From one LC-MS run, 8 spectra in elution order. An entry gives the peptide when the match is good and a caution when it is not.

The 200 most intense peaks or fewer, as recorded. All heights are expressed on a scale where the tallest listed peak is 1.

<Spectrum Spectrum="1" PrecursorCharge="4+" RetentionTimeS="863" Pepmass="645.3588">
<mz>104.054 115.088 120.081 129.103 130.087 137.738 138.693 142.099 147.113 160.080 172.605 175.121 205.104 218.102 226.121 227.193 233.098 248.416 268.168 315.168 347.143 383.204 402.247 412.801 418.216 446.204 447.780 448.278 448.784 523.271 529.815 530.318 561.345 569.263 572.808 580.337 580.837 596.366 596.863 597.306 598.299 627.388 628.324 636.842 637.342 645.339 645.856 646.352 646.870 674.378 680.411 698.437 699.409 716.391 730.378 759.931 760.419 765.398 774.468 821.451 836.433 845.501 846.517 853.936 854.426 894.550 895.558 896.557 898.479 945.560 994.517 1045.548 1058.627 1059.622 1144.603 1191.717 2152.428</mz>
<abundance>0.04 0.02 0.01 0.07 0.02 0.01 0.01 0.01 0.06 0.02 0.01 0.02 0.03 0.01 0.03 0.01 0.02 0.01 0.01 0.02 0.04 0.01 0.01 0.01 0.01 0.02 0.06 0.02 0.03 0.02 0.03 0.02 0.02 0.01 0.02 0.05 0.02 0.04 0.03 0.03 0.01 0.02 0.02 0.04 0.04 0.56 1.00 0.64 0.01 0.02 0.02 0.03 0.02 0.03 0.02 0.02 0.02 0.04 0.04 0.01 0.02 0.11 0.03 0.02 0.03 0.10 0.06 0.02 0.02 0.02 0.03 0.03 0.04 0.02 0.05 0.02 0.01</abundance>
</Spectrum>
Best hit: KPDANAPAATGPQPAPTVPVAPTGPKK
Posterior probability: 0.90
Lower-ranked matches: none in contention
Theoretical neutral mass: 2577.3915 Da
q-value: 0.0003
Protein: Uncharacterized protein (C3Y92_03060, A0A4P6HIP5)
Residues the ladder does not order: K1-A6, P7-A8, T10-G11, P12-Q13, P14-A15, P16-V18, P19-A21, P22-K26
Peak identities:
ion	m/z
y1-H2O	129.103
y1-NH3	130.087
y1	147.113
int PVA	268.168
b8 2+	383.204
y9 2+	447.780
y9 2+ isotope	448.278
y12 2+	596.366
y12 2+ isotope	596.863
b6	597.306
y6	627.388
y14 2+	680.411
b8	765.398
b9	836.433
y9	894.550
y9 isotope	895.558
y9 2nd isotope	896.557
b11	994.517
y12	1191.717

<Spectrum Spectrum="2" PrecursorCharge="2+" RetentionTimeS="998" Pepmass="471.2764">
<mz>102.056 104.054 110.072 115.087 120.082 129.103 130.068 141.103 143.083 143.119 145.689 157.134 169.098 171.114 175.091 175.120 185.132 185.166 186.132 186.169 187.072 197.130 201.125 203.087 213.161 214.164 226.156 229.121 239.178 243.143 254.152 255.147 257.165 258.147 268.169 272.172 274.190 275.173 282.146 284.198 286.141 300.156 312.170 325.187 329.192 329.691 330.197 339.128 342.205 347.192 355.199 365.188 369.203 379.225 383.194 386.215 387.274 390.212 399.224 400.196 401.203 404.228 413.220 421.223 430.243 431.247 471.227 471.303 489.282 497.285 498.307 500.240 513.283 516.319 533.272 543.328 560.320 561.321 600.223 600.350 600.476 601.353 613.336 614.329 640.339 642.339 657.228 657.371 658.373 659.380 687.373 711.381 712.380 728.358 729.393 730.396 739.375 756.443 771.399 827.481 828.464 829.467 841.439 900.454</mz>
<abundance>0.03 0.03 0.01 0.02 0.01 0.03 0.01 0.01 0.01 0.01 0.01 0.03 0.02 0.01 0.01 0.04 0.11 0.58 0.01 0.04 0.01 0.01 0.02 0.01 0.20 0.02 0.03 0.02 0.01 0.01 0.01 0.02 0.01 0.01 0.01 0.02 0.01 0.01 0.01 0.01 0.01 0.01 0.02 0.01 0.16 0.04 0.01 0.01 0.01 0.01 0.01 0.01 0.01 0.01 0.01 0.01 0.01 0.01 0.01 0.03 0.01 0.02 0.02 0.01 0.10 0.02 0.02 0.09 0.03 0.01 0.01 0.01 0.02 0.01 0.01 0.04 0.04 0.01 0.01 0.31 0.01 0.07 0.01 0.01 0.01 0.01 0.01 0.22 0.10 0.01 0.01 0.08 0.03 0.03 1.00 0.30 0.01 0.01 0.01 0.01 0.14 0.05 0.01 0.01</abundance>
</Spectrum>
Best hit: LVEGLTGPR
Posterior probability: 0.99
Lower-ranked matches: none in contention
Theoretical neutral mass: 940.5342 Da
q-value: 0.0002
Protein: Anthranilate phosphoribosyltransferase (trpD, A0A4P6HNZ5)
Residues the ladder does not order: none
Peak identities:
ion	m/z
imm E	102.056
int GL-CO	143.119
int GL	171.114
y1	175.120
a2	185.166
a2 isotope	186.169
int EG	187.072
int VE-CO	201.125
b2	213.161
b2 isotope	214.164
int VE	229.121
y2-NH3	255.147
y2	272.172
int EGL-H2O	282.146
int VEG	286.141
int EGL	300.156
y3-NH3	312.170
y3	329.192
y3 isotope	330.197
b3	342.205
b4	399.224
int EGLT	401.203
y4-NH3	413.220
y4	430.243
y4 isotope	431.247
y5	543.328
y6	600.350
y6 isotope	601.353
y7-H2O	711.381
y7-H2O isotope	712.380
y7	729.393
y7 isotope	730.396
y8	828.464
y8 isotope	829.467
Likely interfering peptide: LAVPAVSQR, charge 2, m/z 470.78; its peaks: b3 284.198, y3 390.212, y4 489.282, y5 560.320, y6 657.371, y7 756.443, y8 827.481

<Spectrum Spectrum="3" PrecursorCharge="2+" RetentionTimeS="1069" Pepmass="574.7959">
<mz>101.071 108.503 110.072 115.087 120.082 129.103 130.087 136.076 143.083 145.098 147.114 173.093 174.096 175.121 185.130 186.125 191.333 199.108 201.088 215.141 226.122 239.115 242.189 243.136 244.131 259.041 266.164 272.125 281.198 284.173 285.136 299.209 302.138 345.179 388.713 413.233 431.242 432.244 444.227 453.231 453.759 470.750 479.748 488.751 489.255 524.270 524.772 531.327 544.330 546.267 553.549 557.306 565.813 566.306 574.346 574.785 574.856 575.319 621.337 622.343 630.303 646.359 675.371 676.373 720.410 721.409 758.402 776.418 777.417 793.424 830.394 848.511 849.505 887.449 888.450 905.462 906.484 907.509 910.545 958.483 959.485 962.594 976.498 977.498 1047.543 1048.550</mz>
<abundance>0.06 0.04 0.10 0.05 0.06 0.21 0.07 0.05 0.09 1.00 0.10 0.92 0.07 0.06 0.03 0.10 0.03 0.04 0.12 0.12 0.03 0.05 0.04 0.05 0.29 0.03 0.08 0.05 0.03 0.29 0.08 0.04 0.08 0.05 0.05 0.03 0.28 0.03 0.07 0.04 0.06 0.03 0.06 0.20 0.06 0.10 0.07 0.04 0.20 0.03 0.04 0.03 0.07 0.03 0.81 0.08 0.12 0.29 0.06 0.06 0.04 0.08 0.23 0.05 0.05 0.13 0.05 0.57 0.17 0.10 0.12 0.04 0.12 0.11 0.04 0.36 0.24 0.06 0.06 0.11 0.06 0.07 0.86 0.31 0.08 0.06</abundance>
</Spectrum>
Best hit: TAAETMIFHK
Posterior probability: 0.99
Lower-ranked matches: none in contention
Theoretical neutral mass: 1147.5696 Da
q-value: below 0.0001
Protein: CBS domain-containing protein (C3Y92_00650, A0A4P6HH76)
Residues the ladder does not order: none
Peak identities:
ion	m/z
imm H	110.072
int AA-CO	115.087
imm F	120.082
y1-H2O	129.103
y1-NH3	130.087
int AA	143.083
a2	145.098
y1	147.114
b2	173.093
b2 isotope	174.096
int AE	201.088
b3-H2O	226.122
b3	244.131
y2-H2O	266.164
int AAE	272.125
y2	284.173
int FH	285.136
int AET	302.138
y6 2+	388.713
y3-H2O	413.233
y3	431.242
y3 isotope	432.244
y7-H2O 2+	444.227
y7 2+	453.231
y8-H2O 2+	479.748
y8 2+	488.751
y8 2+ isotope	489.255
y9 2+	524.270
y9 2+ isotope	524.772
y4	544.330
y5	675.371
y5 isotope	676.373
y6-H2O	758.402
y6	776.418
y6 isotope	777.417
y7-H2O	887.449
y7-H2O isotope	888.450
y7	905.462
y8-H2O	958.483
y8-H2O isotope	959.485
y8	976.498
y8 isotope	977.498
y9	1047.543
y9 isotope	1048.550

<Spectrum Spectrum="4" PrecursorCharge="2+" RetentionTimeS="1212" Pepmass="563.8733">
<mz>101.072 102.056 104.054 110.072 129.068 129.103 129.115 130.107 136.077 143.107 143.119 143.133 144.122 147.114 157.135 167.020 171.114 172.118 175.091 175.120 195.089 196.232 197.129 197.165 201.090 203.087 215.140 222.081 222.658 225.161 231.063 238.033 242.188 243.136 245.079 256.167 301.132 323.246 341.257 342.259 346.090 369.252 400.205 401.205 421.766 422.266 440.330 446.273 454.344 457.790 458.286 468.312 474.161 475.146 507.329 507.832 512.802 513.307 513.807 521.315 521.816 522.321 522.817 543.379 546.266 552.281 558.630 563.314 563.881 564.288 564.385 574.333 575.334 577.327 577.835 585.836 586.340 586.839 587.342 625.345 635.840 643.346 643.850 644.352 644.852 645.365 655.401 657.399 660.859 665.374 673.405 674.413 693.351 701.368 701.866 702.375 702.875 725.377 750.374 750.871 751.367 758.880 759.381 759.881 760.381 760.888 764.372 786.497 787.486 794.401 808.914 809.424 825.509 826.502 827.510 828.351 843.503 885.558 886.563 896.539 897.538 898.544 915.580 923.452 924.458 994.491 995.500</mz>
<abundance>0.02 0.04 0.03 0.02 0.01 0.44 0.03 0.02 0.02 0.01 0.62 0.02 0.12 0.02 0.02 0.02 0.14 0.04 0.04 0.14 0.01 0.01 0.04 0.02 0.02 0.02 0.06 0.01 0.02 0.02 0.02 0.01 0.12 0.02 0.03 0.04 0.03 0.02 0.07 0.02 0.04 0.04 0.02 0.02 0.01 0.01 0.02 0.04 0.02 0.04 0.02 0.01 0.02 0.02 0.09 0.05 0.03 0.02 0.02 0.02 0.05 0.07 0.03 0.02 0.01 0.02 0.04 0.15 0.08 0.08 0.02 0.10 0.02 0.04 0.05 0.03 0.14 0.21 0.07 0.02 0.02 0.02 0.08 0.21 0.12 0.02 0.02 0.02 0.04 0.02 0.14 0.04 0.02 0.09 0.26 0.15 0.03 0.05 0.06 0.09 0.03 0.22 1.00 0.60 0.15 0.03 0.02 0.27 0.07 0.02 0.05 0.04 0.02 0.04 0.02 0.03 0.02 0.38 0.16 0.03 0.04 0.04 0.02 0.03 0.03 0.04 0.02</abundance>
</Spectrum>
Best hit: LKVLVQGLTR
Posterior probability: 0.99
Lower-ranked matches: none in contention
Theoretical neutral mass: 1125.7234 Da
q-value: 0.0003
Protein: Lon protease (lon, A0A4P6HPL7)
Residues the ladder does not order: G7-T9
Peak identities:
ion	m/z
imm Q	101.072
imm R	129.115
y1	175.120
b2-NH3	225.161
b2	242.188
b3-H2O	323.246
b3	341.257
b3 isotope	342.259
int KVLV	440.330
y4	446.273
b4	454.344
y9 2+	507.329
y9 2+ isotope	507.832
y5	574.333
y5 isotope	575.334
y6-H2O	655.401
y6	673.405
y6 isotope	674.413
y7	786.497
y8	885.558
y8 isotope	886.563

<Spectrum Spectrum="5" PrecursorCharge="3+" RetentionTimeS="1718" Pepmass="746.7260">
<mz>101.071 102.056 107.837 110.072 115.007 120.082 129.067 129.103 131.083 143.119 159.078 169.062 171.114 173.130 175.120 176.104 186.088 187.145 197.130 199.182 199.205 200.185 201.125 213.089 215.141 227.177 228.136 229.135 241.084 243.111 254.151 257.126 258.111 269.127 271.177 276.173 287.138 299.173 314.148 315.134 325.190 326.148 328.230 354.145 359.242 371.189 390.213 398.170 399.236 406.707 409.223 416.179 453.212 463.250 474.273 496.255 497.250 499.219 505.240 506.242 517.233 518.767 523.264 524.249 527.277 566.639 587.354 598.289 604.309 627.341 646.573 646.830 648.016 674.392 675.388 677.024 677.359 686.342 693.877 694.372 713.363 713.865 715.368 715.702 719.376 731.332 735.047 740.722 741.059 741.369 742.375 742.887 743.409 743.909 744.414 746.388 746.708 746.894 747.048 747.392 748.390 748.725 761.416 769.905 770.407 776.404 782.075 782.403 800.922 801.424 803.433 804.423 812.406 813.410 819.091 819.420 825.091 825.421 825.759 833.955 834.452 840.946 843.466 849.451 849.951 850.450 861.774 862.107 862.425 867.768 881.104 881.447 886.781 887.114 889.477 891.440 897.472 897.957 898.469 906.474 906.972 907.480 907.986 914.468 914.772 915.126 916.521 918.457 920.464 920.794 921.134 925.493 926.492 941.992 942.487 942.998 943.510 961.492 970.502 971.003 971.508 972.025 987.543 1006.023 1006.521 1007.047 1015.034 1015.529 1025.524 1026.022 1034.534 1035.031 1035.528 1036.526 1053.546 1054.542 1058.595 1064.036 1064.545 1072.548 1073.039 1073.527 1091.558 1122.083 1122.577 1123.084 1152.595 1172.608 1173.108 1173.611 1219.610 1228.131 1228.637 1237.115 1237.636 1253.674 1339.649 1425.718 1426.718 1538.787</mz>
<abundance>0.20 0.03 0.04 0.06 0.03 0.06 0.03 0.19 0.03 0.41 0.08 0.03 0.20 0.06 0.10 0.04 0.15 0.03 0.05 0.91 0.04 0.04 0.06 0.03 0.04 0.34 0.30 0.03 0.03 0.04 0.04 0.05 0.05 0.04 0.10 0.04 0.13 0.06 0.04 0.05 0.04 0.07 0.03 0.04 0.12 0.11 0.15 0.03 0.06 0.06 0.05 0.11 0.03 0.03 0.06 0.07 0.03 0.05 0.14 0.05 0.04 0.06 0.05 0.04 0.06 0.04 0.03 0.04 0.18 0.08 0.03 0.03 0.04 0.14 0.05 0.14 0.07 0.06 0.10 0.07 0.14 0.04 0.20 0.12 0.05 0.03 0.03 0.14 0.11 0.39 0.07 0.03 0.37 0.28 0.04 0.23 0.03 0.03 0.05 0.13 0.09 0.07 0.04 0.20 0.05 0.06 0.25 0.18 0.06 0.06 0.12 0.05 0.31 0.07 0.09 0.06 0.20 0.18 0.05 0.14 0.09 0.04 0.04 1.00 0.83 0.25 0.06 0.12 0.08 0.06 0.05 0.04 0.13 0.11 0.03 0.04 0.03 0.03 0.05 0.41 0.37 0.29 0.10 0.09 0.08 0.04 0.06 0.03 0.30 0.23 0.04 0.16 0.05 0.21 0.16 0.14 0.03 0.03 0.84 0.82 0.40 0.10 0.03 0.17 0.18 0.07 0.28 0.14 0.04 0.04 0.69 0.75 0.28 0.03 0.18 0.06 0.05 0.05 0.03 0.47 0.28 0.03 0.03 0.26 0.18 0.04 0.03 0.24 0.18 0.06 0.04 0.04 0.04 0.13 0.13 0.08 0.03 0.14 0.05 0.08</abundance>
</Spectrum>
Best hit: GLGAGANPDVGRDAALESIDAIR
Posterior probability: 0.99
Lower-ranked matches: none in contention
Theoretical neutral mass: 2237.1400 Da
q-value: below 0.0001
Protein: Cell division protein FtsZ (ftsZ, A0A4P6HLA6)
Residues the ladder does not order: G1-L2, G11-D13, A21-I22
Peak identities:
ion	m/z
imm E	102.056
a2	143.119
b2	171.114
y1	175.120
int GAG	186.088
b3	228.136
int GAN	243.111
int GAGA	257.126
int DAA	258.111
y2-NH3	271.177
b4	299.173
int AGAN	314.148
y3	359.242
int ANPD	398.170
b6-H2O	409.223
y4	474.273
b7-H2O	523.264
b7-NH3	524.249
y5	587.354
y6	674.392
y13 2+	693.877
y13 2+ isotope	694.372
precursor-H2O 3+	740.722
precursor-H2O 3+ isotope	741.059
y14 2+	743.409
y14 2+ isotope	743.909
y14 2+ 2nd isotope	744.414
y15 2+	800.922
y15 2+ isotope	801.424
y7	803.433
y16-NH3 2+	840.946
y16 2+	849.451
y16 2+ isotope	849.951
y16 2+ 2nd isotope	850.450
b11-H2O	891.440
y17-H2O 2+	897.472
y17-NH3 2+	897.957
y17 2+	906.474
y17 2+ isotope	906.972
y17 2+ 2nd isotope	907.480
y17 2+ 3rd isotope	907.986
y8	916.521
y18 2+	941.992
y18 2+ isotope	942.487
y19-H2O 2+	961.492
y19 2+	970.502
y19 2+ isotope	971.003
y19 2+ 2nd isotope	971.508
y9	987.543
y20 2+	1006.023
y20 2+ isotope	1006.521
y21-H2O 2+	1025.524
y21-H2O 2+ isotope	1026.022
y21 2+	1034.534
y21 2+ isotope	1035.031
y21 2+ 2nd isotope	1035.528
y10	1058.595

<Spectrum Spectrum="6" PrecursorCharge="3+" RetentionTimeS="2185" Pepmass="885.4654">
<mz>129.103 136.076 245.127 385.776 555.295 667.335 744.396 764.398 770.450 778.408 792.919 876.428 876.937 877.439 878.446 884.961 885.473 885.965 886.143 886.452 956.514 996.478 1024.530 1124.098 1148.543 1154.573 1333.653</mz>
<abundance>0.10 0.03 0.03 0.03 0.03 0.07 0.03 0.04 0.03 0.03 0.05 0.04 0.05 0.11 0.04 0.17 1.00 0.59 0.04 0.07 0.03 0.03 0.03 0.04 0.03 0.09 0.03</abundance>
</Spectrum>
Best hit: VVRQDMLNVYDVLLHDHVVMMK
Posterior probability: 0.60
Lower-ranked matches: none in contention
Peak identities:
ion	m/z
y1-H2O	129.103
imm Y	136.076
y9 2+	555.295
b11 2+	667.335
y6	744.396
b13-H2O 2+	764.398
b8	956.514
y8	996.478
b17 2+	1024.530
b11	1333.653

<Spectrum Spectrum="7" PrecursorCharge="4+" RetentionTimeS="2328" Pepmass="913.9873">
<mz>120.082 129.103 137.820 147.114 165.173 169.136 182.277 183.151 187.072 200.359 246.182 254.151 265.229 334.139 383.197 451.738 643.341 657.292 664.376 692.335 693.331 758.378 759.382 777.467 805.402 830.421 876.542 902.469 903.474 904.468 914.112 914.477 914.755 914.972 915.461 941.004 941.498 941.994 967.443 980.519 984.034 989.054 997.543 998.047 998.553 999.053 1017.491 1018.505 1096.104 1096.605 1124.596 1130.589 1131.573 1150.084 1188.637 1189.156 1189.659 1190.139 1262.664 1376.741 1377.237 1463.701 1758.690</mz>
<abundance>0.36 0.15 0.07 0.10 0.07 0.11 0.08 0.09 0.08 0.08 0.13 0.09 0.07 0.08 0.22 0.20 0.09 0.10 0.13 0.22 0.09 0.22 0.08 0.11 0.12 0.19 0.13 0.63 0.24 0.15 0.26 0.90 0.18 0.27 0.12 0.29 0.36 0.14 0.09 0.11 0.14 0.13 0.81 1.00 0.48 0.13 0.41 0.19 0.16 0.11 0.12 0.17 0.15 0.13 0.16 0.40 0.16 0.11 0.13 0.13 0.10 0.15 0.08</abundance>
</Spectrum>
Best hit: IGKEHVLVDVNFKSEGQIPVGEFLDPLGEMEVK
Posterior probability: 0.90
Lower-ranked matches: none in contention
Theoretical neutral mass: 3651.8858 Da
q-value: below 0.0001
Protein: Small ribosomal subunit protein bS1 (C3Y92_01540, A0A4P6HG13)
Residues the ladder does not order: I1-V6, D9-Q17, P19-V20, G21-E22, G28-E31
Peak identities:
ion	m/z
imm F	120.082
y1-H2O	129.103
y1	147.114
int EG	187.072
y2	246.182
int PVG	254.151
int GEF	334.139
int PVGE	383.197
y8 2+	451.738
int PLGEME	657.292
b6	664.376
y6	692.335
b7	777.467
y7	805.402
y15 2+	830.421
b8	876.542
y8	902.469
y8 isotope	903.474
b17 2+	941.004
b17 2+ isotope	941.498
b17 2+ 2nd isotope	941.994
b18 2+	997.543
b18 2+ isotope	998.047
b18 2+ 2nd isotope	998.553
b18 2+ 3rd isotope	999.053
y9	1017.491
y10	1130.589
b22 2+	1188.637
y13	1463.701

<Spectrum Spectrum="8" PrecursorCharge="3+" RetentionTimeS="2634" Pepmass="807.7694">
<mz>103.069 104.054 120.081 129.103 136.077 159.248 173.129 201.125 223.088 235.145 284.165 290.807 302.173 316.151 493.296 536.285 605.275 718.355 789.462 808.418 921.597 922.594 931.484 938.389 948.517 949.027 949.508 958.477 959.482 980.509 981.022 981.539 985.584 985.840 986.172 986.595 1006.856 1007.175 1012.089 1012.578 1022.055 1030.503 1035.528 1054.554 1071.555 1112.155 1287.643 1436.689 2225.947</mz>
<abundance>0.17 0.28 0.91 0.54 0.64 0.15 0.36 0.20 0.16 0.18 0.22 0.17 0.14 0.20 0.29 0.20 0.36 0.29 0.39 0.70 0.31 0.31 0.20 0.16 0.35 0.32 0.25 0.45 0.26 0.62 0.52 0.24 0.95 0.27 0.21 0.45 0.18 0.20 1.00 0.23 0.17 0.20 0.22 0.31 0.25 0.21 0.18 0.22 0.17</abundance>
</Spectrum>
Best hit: YRPGTNTPAIFSMPVGAILM[+15.9949]LR
Posterior probability: 0.60
Lower-ranked matches: none in contention
Peak identities:
ion	m/z
imm M	104.054
imm F	120.081
imm Y	136.077
y9 2+	493.296
b10 2+	536.285
y7	789.462
b9	958.477
b9 isotope	959.482
y9	985.584
y9 isotope	986.595
b10	1071.555
b12-H2O	1287.643
b13	1436.689

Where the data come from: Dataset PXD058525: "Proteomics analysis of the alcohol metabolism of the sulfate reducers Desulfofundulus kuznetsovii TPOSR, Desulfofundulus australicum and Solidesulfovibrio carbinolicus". Sample details: material: cells; genotype: wild type; treatment: electron donor: ethanol; dose: 20 mM; medium: sulfate basal medium with cobalt and vitamin B12; time: mid-exponential phase. Peptides were generated by digestion with trypsin. Spectra from Orbitrap Exploris 480, fragmentation method HCD.